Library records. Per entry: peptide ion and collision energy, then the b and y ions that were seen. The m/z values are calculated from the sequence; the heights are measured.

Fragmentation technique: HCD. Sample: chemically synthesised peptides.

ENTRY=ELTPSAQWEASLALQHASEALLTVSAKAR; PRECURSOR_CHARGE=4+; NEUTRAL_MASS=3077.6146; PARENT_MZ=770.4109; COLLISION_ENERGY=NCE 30
peak_mz, relative abundance, Ion
175.119, 25.8, y1
243.134, 75.9, b2
246.156, 5.8, y2
266.664, 12.9, y5^2+
316.198, 15.5, y6^2+
344.182, 19.9, b3
366.722, 18.6, y7^2+
374.251, 11.5, y3
423.264, 8.1, y8^2+
445.288, 24.3, y4
515.324, 6.4, y10^2+
532.320, 93.1, y5
565.656, 5.4, y16^3+
589.336, 12.9, y17^3+
623.362, 9.8, y12^2+
631.389, 60.5, y6
656.041, 5.1, y19^3+
658.880, 12.4, y13^2+
722.734, 10.7, y21^3+
727.410, 50.1, y14^2+
732.436, 91.4, y7
784.760, 8.8, y22^3+
791.439, 22.0, y15^2+
827.447, 7.4, y23^3+
845.520, 44.1, y8
847.981, 28.3, y16^2+
851.126, 10.6, y24^3+
883.500, 44.1, y17^2+
912.487, 100.0, y26^3+
946.170, 11.2, y27^3+
958.604, 12.3, y9
983.558, 38.8, y19^2+
1019.076, 49.2, y20^2+
1029.641, 12.1, y10
1083.598, 35.5, y21^2+
1158.684, 12.2, y11
1176.637, 40.5, y22^2+
1240.666, 8.9, y23^2+
1245.716, 21.7, y12
1276.185, 5.9, y24^2+
1453.812, 9.9, y14
1581.871, 5.8, y15
//

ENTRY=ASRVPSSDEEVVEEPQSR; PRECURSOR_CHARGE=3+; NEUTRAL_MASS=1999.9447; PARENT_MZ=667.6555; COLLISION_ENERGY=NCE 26
peak_mz, relative abundance, Ion
159.076, 0.3, b2
175.119, 2.1, y1
244.135, 7.9, y4^2+
262.151, 3.4, y2
308.656, 0.6, y5^2+
315.178, 1.9, b3
373.177, 2.5, y6^2+
390.210, 1.5, y3
400.698, 4.0, b8^2+
414.246, 9.7, b4
422.712, 15.6, y7^2+
465.220, 13.2, b9^2+
472.246, 3.7, y8^2+
487.262, 66.0, y4
511.299, 0.5, b5
529.741, 71.8, b10^2+
536.767, 1.2, y9^2+
579.275, 75.0, b11^2+
598.331, 3.0, b6
616.305, 46.4, y5
628.810, 23.9, b12^2+
658.802, 0.5, y11^2+
685.363, 3.3, b7
693.331, 13.3, b13^2+
745.348, 100.0, y6
757.852, 9.5, b14^2+
794.360, 0.7, y14^2+
800.390, 8.1, b8
844.416, 75.5, y7
929.432, 12.0, b9
943.484, 14.3, y8
1058.475, 52.7, b10
1072.527, 3.1, y9
1157.543, 34.6, b11
1256.612, 5.8, b12
1385.654, 1.3, b13
1514.697, 1.6, b14
//

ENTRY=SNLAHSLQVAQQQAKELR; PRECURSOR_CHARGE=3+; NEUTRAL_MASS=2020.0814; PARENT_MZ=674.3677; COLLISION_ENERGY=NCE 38
peak_mz, relative abundance, Ion
175.119, 47.3, y1
202.082, 100.0, b2
288.203, 77.2, y2
315.166, 37.1, b3
362.193, 4.1, b7^2+
386.203, 7.5, b4
417.246, 19.3, y3
426.222, 10.5, b8^2+
500.780, 4.0, y8^2+
523.262, 25.9, b5
536.299, 10.7, y9^2+
545.341, 25.5, y4
585.833, 4.8, y10^2+
610.294, 22.9, b6
616.378, 55.6, y5
723.378, 26.7, b7
744.436, 51.6, y6
749.920, 12.0, y13^2+
818.450, 14.1, y14^2+
851.437, 65.2, b8
853.968, 4.9, y15^2+
872.495, 55.6, y7
950.505, 32.1, b9
967.532, 8.6, y17^2+
1000.553, 45.1, y8
1021.543, 14.4, b10
1071.591, 55.3, y9
1149.601, 6.8, b11
1170.659, 19.9, y10
1298.718, 8.4, y11
1411.802, 5.5, y12
1498.834, 8.9, y13
//

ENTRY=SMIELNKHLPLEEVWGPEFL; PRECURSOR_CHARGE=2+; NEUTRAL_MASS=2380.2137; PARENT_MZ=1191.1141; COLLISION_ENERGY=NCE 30
peak_mz, relative abundance, Ion
132.102, 5.8, y1
219.080, 30.6, b2
279.170, 31.7, y2
332.164, 18.1, b3
408.213, 5.4, y3
461.206, 23.4, b4
505.266, 73.2, y4
562.287, 44.7, y5
574.291, 11.5, b5
688.333, 6.6, b6
703.379, 9.2, b12^2+
748.366, 46.9, y6
767.900, 29.5, b13^2+
816.428, 6.0, b7
817.435, 20.7, b14^2+
847.451, 7.2, y14^2+
910.474, 8.9, b15^2+
938.985, 16.9, b16^2+
953.487, 11.5, b8
1052.033, 5.8, b18^2+
1066.571, 100.0, b9
1105.520, 4.4, y9
1125.567, 4.7, b19^2+
1276.708, 8.8, b11
1315.657, 9.2, y11
1405.751, 8.1, b12
1534.793, 20.6, b13
1633.862, 35.3, b14
1807.938, 4.0, y15
1819.941, 19.2, b15
1876.963, 14.3, b16
//

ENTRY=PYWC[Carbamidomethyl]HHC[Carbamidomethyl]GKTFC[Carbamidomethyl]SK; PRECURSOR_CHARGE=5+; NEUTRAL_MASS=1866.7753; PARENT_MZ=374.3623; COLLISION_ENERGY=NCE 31
peak_mz, relative abundance, Ion
147.113, 77.2, y1
234.145, 93.4, y2
261.123, 37.3, b2
294.455, 10.3, b6^3+
394.175, 100.0, y3
421.190, 13.9, y10^3+
441.179, 15.9, b6^2+
447.203, 12.9, b3
474.534, 20.7, y11^3+
492.210, 7.6, b11^3+
494.223, 21.1, y8^2+
536.560, 5.8, y12^3+
541.244, 44.8, y4
562.752, 29.8, y9^2+
607.233, 6.6, b4
613.753, 7.3, b9^2+
631.282, 24.5, y10^2+
642.292, 54.6, y5
711.297, 18.3, y11^2+
744.292, 6.1, b5
827.408, 13.2, y7
987.439, 12.1, y8
//

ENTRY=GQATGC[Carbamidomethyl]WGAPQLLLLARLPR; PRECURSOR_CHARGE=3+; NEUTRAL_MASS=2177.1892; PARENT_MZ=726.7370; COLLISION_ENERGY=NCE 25
peak_mz, relative abundance, Ion
175.119, 4.4, y1
186.087, 41.3, b2
257.124, 25.8, b3
358.172, 14.1, b4
363.243, 1.0, y6^2+
415.194, 3.6, b5
575.224, 4.2, b6
645.424, 21.6, y11^2+
680.943, 11.1, y12^2+
709.454, 86.8, y13^2+
761.304, 4.6, b7
802.493, 71.9, y14^2+
882.509, 38.5, y15^2+
889.362, 0.9, b9
911.019, 100.0, y16^2+
961.543, 83.8, y17^2+
997.062, 71.8, y18^2+
1227.557, 0.7, b12
//

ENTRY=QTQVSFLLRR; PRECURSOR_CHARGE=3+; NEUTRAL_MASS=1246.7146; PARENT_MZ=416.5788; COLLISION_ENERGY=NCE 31
peak_mz, relative abundance, Ion
175.119, 27.2, y1
222.656, 1.9, y3^2+
230.114, 6.7, b2
279.198, 5.3, y4^2+
331.220, 2.3, y2
352.732, 10.7, y5^2+
396.248, 100.0, y6^2+
444.304, 6.4, y3
445.782, 69.6, y7^2+
509.811, 56.5, y8^2+
537.309, 2.4, b9^2+
557.388, 4.2, y4
560.335, 23.4, y9^2+
704.457, 1.9, y5
791.489, 5.6, y6
890.557, 0.8, y7
//

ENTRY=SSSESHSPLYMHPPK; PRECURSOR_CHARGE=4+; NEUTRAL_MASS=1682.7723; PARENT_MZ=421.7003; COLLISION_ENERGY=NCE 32
peak_mz, relative abundance, Ion
147.113, 22.2, y1
171.113, 2.7, y3^2+
175.071, 18.4, b2
239.642, 3.5, y4^2+
244.166, 32.1, y2
328.177, 2.0, y8^3+
341.218, 100.0, y3
386.694, 2.0, y6^2+
402.874, 1.3, y10^3+
443.236, 1.6, y7^2+
478.277, 9.6, y4
491.763, 4.8, y8^2+
503.910, 2.7, y13^3+
532.921, 1.5, y14^3+
535.279, 3.3, y9^2+
603.808, 1.6, y10^2+
609.318, 7.6, y5
615.237, 4.7, b6
647.324, 1.6, y11^2+
772.381, 14.9, y6
885.465, 3.9, y7
982.518, 5.5, y8
1069.550, 2.4, y9
//

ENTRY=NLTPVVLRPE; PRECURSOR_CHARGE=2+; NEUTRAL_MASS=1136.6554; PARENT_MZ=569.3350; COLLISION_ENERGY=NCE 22
peak_mz, relative abundance, Ion
148.060, 0.2, y1
228.134, 60.2, b2
245.113, 5.7, y2
329.182, 44.2, b3
356.721, 0.4, y6^2+
401.214, 3.9, y3
405.248, 40.8, y7^2+
426.235, 0.3, b4
455.771, 33.4, y8^2+
495.808, 0.4, b9^2+
512.313, 0.3, y9^2+
514.298, 4.9, y4
525.303, 0.9, b5
613.367, 4.6, y5
624.372, 1.3, b6
712.435, 2.0, y6
737.456, 0.7, b7
809.488, 100.0, y7
893.557, 3.2, b8
910.536, 20.1, y8
//

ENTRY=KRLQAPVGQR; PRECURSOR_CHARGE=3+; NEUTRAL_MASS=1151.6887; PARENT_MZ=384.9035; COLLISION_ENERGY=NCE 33
peak_mz, relative abundance, Ion
175.119, 31.1, y1
199.647, 7.6, b3^2+
263.677, 3.8, b4^2+
278.664, 20.7, y5^2+
285.203, 30.0, b2
299.195, 3.3, b5^2+
303.178, 4.1, y2
314.182, 1.4, y6^2+
347.722, 8.7, b6^2+
360.199, 100.0, y3
459.267, 76.3, y4
512.804, 3.9, y9^2+
526.346, 18.5, b4
556.320, 96.0, y5
597.383, 23.8, b5
627.357, 9.6, y6
868.500, 1.2, y8
//

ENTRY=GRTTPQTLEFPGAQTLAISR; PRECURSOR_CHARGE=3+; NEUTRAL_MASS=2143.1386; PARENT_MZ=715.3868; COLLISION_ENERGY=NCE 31
peak_mz, relative abundance, Ion
158.092, 0.5, b3^2+
175.119, 3.4, y1
262.151, 6.6, y2
321.172, 3.3, b6^2+
371.696, 10.4, b7^2+
375.235, 4.7, y3
416.225, 6.2, b4
428.238, 8.1, b8^2+
446.272, 12.4, y4
492.759, 13.3, b9^2+
507.291, 59.7, y10^2+
559.356, 9.4, y5
566.293, 2.6, b10^2+
580.825, 14.8, y11^2+
641.337, 9.9, b6
660.404, 17.4, y6
742.384, 18.0, b7
752.412, 1.6, y14^2+
788.462, 14.4, y7
793.402, 1.4, b15^2+
855.468, 10.4, b8
859.500, 8.3, y8
916.521, 23.0, y9
984.511, 64.7, b9
985.521, 25.1, b19^2+
1013.574, 100.0, y10
1131.579, 30.6, b10
1160.642, 15.2, y11
1289.685, 9.6, y12
1356.691, 1.8, b13
//

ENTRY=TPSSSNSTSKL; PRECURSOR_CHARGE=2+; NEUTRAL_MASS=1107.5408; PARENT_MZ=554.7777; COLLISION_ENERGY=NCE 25
peak_mz, relative abundance, Ion
132.102, 3.6, y1
199.108, 26.0, b2
260.197, 7.4, y2
286.140, 3.9, b3
347.229, 5.8, y3
373.172, 3.9, b4
448.277, 3.6, y4
455.727, 9.6, y9^2+
460.204, 1.7, b5
489.230, 9.7, b10^2+
504.254, 100.0, y10^2+
535.309, 4.8, y5
574.247, 2.9, b6
649.352, 5.0, y6
661.279, 2.8, b7
736.384, 12.1, y7
762.326, 5.6, b8
823.416, 14.9, y8
849.358, 11.3, b9
910.448, 45.2, y9
977.453, 4.2, b10
1007.500, 4.4, y10
//

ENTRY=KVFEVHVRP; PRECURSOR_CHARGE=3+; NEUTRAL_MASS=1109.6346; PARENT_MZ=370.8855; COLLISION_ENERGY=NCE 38
peak_mz, relative abundance, Ion
116.071, 39.5, y1
186.124, 3.7, y3^2+
228.171, 4.5, b2
254.653, 55.5, y4^2+
272.172, 30.2, y2
304.187, 5.7, y5^2+
371.240, 100.0, y3
442.243, 4.9, y7^2+
508.299, 65.9, y4
607.367, 44.4, y5
736.410, 44.5, y6
883.478, 16.0, y7
//